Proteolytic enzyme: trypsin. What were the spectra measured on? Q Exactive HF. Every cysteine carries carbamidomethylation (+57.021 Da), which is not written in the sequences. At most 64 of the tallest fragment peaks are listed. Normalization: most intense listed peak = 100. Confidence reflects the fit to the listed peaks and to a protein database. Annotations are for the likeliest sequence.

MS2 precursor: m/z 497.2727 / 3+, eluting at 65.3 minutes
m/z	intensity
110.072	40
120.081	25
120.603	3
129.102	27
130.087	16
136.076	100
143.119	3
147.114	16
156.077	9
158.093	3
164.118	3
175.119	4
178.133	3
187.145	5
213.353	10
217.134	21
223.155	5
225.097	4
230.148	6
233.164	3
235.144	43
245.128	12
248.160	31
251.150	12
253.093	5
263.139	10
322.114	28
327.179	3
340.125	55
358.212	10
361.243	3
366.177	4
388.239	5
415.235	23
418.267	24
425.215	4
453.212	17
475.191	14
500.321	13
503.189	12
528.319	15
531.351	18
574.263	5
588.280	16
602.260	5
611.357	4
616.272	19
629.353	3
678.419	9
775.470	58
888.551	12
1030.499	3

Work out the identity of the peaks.
  110.072 immonium H
  120.081 immonium F
  129.102 y1-H2O
  130.087 y1-NH3
  136.076 immonium Y
  147.114 y1
  223.155 int(HL-CO)
  225.097 int(DH-CO)
  230.148 y2-H2O
  235.144 a2
  245.128 b2-H2O
  248.160 y2
  251.150 int(HL)
  253.093 int(DH)
  263.139 b2
  322.114 int(SDH-H2O)
  340.125 int(SDH)
  358.212 int(LPF)
  361.243 y3
  366.177 int(DHL)
  388.239 y7++
  415.235 int(PFLG)
  418.267 y4
  453.212 int(SDHL)
  503.189 int(YSDH)
  528.319 int(PFLGI)
  531.351 y5
  574.263 a5
  602.260 b5
  678.419 y6
  775.470 y7
  888.551 y8

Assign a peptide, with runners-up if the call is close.
  VYSDHLPFLGITK, almost certain